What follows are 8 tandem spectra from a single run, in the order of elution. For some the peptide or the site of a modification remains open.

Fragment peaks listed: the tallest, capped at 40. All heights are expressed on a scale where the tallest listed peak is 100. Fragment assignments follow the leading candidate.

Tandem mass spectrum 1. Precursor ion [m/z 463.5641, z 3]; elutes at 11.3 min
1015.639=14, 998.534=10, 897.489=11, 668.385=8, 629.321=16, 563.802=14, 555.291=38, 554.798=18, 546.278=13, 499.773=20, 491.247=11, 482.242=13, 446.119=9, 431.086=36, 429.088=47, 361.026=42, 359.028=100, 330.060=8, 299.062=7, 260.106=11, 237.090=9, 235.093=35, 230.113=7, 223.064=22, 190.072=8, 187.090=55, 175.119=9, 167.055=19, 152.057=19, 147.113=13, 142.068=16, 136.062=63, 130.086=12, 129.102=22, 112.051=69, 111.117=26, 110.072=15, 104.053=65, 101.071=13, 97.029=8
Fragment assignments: 104.053 [Imm-M], 555.291 [y(10)-NH3++], 235.093 [a(2)+], 129.102 [y(1)-H2O+], 499.773 [y(9)++], 554.798 [y(10)-H2O++], 629.321 [y(11)++], 110.072 [Imm-H], 563.802 [y(10)++], 101.071 [Imm-Q], 147.113 [y(1)+], 130.086 [y(1)-NH3+], 897.489 [y(8)+], 998.534 [y(9)+], 668.385 [y(5)+], 230.113 [int(TGA)]
Possible identities:
1. MMQTGATHRIDK	0.99
Modified residues: none; Molecular formula: C56H97N19O18S2; Monoisotopic mass: 1387.6700 Da; Bond coverage: 6 of 11

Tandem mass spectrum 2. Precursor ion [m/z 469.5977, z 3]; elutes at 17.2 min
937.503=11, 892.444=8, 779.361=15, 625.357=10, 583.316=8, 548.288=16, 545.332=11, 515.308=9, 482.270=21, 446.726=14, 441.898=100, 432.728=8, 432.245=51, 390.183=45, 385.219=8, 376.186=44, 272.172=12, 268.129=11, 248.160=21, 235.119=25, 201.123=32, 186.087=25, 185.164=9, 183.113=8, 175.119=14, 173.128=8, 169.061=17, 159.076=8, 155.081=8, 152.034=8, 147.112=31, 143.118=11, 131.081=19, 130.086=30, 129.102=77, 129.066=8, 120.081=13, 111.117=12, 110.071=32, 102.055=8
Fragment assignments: 129.102 [y(1)-H2O+], 110.071 [Imm-H], 147.112 [y(1)+], 130.086 [y(1)-NH3+], 131.081 [a(2)+], 159.076 [b(2)+]
Possible identities:
1. SASIRIPHVDSPK	0.60

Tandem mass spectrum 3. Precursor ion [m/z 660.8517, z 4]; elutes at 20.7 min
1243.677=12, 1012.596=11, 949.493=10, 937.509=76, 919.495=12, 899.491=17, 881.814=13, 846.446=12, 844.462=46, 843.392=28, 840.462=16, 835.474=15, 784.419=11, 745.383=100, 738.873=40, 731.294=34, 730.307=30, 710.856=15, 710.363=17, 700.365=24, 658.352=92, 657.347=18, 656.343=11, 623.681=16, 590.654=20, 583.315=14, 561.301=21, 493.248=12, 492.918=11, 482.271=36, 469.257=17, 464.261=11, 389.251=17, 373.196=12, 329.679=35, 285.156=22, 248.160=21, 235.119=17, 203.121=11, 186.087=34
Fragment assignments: 745.383 [y(7)+], 658.352 [y(6)+], 844.462 [y(8)+], 329.679 [y(6)++], 730.307 [b(7)+], 843.392 [b(8)+], 561.301 [y(5)+], 389.251 [y(3)+], 899.491 [y(17)++], 835.474 [y(16)++], 373.196 [y(7)++], 656.343 [prec-H2O++++]
Possible identities:
1. RNGDASEIKGELKPSTLVSPGDTIR	0.90
Modified residues: none; Molecular formula: C111H190N34O40; Monoisotopic mass: 2639.3879 Da; Bond coverage: 8 of 24

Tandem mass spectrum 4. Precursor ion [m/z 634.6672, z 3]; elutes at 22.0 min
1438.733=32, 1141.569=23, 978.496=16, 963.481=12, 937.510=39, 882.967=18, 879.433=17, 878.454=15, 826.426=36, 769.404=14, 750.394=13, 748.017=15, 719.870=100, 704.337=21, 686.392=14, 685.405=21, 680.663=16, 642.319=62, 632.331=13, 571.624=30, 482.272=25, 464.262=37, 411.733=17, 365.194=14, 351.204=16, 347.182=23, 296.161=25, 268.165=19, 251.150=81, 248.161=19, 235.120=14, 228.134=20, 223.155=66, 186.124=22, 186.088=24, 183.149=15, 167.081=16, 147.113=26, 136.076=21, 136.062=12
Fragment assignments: 719.870 [y(13)++], 251.150 [b(2)+], 223.155 [a(2)+], 464.262 [b(4)+], 826.426 [y(15)++], 1438.733 [y(13)+], 147.113 [y(1)+], 1141.569 [y(10)+], 347.182 [b(3)-H2O+], 136.076 [Imm-Y], 228.134 [int(LN)], 882.967 [y(16)++], 879.433 [y(8)+], 351.204 [y(3)+], 978.496 [y(9)+], 769.404 [y(14)++], 365.194 [b(3)+], 750.394 [y(7)+]
Possible identities:
1. HLNVPSIYVEREGGGFK	0.99
Modified residues: none; Molecular formula: C86H132N24O25; Monoisotopic mass: 1900.9795 Da; Bond coverage: 10 of 16

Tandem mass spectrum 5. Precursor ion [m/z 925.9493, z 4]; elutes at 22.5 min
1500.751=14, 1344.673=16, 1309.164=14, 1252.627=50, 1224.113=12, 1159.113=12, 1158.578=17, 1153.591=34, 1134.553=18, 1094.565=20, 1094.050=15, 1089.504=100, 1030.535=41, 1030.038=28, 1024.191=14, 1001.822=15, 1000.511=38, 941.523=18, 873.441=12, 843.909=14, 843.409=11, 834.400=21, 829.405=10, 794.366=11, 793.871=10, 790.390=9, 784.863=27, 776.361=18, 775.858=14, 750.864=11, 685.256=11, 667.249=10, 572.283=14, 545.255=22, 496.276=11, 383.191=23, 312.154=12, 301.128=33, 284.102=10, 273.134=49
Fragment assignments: 1252.627 [y(25)++], 273.134 [a(2)+], 1030.535 [y(20)++ isotope], 1000.511 [y(30)+++], 1153.591 [y(11)+], 301.128 [b(2)+], 1030.038 [y(20)++], 383.191 [int(APDV)], 941.523 [y(9)+], 1158.578 [y(23)++], 1344.673 [y(27)++], 1094.050 [y(22)++], 572.283 [y(5)+], 1309.164 [y(26)++], 1024.191 [y(31)+++], 1224.113 [y(24)++], 312.154 [int(PDV)], 685.256 [b(6)-NH3+], 496.276 [int(PDVAI)], 284.102 [b(2)-NH3+]
Possible identities:
1. NWNDTAPDVAIGMEGAPGHQASSLKPDGALKPQGDR	0.90
Modified residues: none; Molecular formula: C157H246N48O54S; Monoisotopic mass: 3699.7700 Da; Bond coverage: 13 of 35

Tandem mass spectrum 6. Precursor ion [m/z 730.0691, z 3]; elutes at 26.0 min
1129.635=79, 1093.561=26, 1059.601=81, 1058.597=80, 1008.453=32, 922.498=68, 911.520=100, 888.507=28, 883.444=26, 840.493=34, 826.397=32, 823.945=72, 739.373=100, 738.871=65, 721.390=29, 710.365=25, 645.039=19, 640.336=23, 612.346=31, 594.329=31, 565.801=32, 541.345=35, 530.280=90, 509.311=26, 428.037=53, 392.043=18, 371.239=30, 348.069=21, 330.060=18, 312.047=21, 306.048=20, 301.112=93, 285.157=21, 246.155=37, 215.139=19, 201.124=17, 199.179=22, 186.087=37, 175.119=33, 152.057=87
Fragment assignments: 739.373 [b(14)++], 301.112 [b(3)+], 530.280 [b(10)++], 1059.601 [y(10)+ isotope], 1058.597 [y(10)+], 1129.635 [y(11)+], 823.945 [y(16)++], 922.498 [b(9)+], 186.087 [b(2)+], 541.345 [y(5)+], 840.493 [y(8)+], 175.119 [y(1)+], 565.801 [b(11)++], 371.239 [y(3)+]
Possible identities:
1. GQDLKPSPVHAFAEGLGLPVR	0.99
Modified residues: none; Molecular formula: C99H158N28O28; Monoisotopic mass: 2187.1800 Da; Bond coverage: 11 of 20

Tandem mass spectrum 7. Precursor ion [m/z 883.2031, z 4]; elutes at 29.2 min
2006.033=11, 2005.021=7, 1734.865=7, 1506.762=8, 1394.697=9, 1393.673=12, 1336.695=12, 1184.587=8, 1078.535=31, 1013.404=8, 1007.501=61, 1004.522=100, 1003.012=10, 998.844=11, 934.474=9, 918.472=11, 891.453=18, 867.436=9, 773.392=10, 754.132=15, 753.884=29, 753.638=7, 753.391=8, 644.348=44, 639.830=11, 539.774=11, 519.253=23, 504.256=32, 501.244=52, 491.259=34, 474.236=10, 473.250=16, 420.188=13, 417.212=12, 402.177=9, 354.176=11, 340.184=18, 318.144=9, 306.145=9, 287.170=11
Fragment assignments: 1004.522 [y(27)+++], 1007.501 [y(9)+], 501.244 [b(6)-H2O+], 644.348 [y(6)+], 491.259 [a(6)+], 504.256 [y(9)++], 1078.535 [y(10)+], 753.884 [y(14)++], 519.253 [b(6)+], 891.453 [y(24)+++], 340.184 [int(PIE)], 420.188 [b(5)+], 1393.673 [y(13)+], 1336.695 [y(24)++], 639.830 [y(12)++], 539.774 [y(10)++], 2006.033 [b(19)-H2O+], 773.392 [y(7)+], 402.177 [b(5)-H2O+], 306.145 [b(3)+], 934.474 [y(25)+++], 1506.762 [y(14)+]
Possible identities:
1. GFTGGVPIEPETRPIWTNAIDTVAPHEPAPFGR	0.90
Modified residues: none; Molecular formula: C161H241N43O47; Monoisotopic mass: 3528.7790 Da; Bond coverage: 12 of 32

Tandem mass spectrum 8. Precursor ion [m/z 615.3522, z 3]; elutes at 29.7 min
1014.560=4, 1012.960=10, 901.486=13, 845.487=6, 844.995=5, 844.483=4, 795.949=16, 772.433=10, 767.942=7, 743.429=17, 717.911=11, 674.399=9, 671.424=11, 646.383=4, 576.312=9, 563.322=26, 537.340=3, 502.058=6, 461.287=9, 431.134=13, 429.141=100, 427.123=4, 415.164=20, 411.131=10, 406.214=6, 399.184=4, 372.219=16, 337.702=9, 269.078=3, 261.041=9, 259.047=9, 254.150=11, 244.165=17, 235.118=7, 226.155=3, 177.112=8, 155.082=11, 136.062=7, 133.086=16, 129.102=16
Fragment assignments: 563.322 [y(16)+++], 244.165 [y(2)+], 129.102 [a(2)+], 795.949 [y(15)++], 901.486 [y(8)+], 717.911 [y(13)++], 254.150 [b(3)+], 772.433 [y(7)+], 576.312 [y(10)++], 1014.560 [y(9)+], 844.483 [y(16)++], 226.155 [a(3)+], 537.340 [int(PGVLGL)]
Possible identities:
1. GVPGVLGLHIEGPFLNPK	0.90
Modified residues: none; Molecular formula: C87H138N22O22; Monoisotopic mass: 1843.0356 Da; Bond coverage: 8 of 17

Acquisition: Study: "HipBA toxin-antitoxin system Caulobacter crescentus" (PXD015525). Sample organism: Caulobacter vibrioides NA1000. Conditions of this sample: strain: NA1000; material: cells; genotype: wild type; time: exponential phase; medium: PYE; extract: SCX fraction, IMAC phosphopeptide enrichment. Proteolysis was carried out with trypsin. Acquisition: HCD on Q Exactive.